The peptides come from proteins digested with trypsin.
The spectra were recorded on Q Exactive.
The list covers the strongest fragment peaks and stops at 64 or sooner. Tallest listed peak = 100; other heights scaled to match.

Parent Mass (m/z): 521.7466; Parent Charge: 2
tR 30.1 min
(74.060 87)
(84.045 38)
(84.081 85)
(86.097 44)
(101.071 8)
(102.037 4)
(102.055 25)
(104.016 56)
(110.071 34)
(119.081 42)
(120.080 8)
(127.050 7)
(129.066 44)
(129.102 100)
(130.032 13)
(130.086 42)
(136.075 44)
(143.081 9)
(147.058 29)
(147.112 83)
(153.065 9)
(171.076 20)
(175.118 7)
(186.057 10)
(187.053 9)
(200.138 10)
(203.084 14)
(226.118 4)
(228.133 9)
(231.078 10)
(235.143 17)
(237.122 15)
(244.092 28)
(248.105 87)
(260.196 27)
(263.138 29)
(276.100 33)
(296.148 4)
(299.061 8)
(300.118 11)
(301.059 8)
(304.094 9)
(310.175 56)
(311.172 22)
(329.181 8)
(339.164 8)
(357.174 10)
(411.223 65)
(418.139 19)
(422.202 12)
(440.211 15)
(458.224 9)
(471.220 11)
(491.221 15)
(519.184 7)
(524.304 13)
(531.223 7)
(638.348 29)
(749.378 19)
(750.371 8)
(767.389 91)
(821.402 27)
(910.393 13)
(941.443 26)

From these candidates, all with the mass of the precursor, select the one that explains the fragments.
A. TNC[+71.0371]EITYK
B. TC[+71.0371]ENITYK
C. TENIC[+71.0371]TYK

TC[+71.0371]ENITYK, labeled B.

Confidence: fairly high, 90%
Marked peaks:
* 147.112 = y1
* 310.175 = y2
* 411.223 = y3
* 524.304 = y4
* 638.348 = y5
* 767.389 = y6
* 941.443 = y7
* 471.220 = y7++
* 276.100 = b2
* 519.184 = b4
* 129.102 = y1-H2O
* 130.086 = y1-NH3
* 749.378 = y6-H2O
* 750.371 = y6-NH3
* 74.060 = a1
* 248.105 = a2
* 200.138 = internal NI-CO
* 228.133 = internal NI
* 244.092 = internal EN
* 304.094 = internal C[+71.0371]E
* 311.172 = internal NIT-H2O
* 329.181 = internal NIT
* 339.164 = internal ENI-H2O
* 357.174 = internal ENI
* 418.139 = internal C[+71.0371]EN
* 458.224 = internal ENIT
* 531.223 = internal C[+71.0371]ENI
* 84.045 = imm(E-H2O)
* 84.081 = imm(K-NH3)
* 86.097 = imm(L/I)
* 102.055 = imm(E)
* 136.075 = imm(Y)